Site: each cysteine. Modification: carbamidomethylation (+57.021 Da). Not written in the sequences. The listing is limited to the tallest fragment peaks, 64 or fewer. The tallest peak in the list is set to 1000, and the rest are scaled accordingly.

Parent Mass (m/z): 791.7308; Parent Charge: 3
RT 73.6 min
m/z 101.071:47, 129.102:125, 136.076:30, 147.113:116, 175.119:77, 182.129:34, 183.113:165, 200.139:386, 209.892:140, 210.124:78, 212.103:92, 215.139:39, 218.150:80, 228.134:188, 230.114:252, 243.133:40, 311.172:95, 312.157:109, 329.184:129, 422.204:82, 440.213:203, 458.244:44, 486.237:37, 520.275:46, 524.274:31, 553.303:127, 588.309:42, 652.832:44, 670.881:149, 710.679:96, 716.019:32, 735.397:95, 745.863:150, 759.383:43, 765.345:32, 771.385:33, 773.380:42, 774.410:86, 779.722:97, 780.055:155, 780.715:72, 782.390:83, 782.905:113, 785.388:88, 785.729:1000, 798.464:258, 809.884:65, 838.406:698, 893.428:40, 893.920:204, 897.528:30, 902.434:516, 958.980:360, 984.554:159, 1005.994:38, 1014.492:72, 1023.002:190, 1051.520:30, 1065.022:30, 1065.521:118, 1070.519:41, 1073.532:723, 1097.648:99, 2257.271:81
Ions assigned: 101.071 [a1], 129.102 [y1-H2O], 147.113 [y1], 200.139 [a2], 210.124 [b2-H2O], 212.103 [TQ-H2O internal], 215.139 [LE-CO internal], 218.150 [y2], 228.134 [b2], 230.114 [TQ internal], 243.133 [LE internal], 311.172 [b3-H2O], 312.157 [b3-NH3], 329.184 [b3], 440.213 [b4-NH3], 520.275 [y5], 524.274 [y9(2+)], 553.303 [b5-NH3], 588.309 [y10(2+)], 652.832 [y11(2+)], 716.019 [y18(3+)], 745.863 [y12(2+)], 785.729 [p-H2O(3+)], 809.884 [y13(2+)], 838.406 [y14(2+)], 893.428 [y15-H2O(2+)], 893.920 [y15-NH3(2+)], 902.434 [y15(2+)], 958.980 [y16(2+)], 1005.994 [b17-NH3(2+)], 1014.492 [b17(2+)], 1023.002 [y17(2+)], 1051.520 [b9-H2O], 1065.022 [y18-NH3(2+)], 1073.532 [y18(2+)]
Sequences that fit:
- QVTQLQGQWEQRLEESSQAK | secure, 99%
Modified residues: none | Monoisotopic mass: 2372.1721 Da | Error: -0.6 ppm | Matched intensity: 71% | Bonds covered: 14 of 19 | Source protein: Serine/threonine-protein kinase MRCK gamma (CDC42BPG, Q6DT37) | Residues: 567-586 | Protein's organism: Homo sapiens

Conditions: The sample was sourced from Homo sapiens. For digestion, trypsin was used. Frag. method: HCD.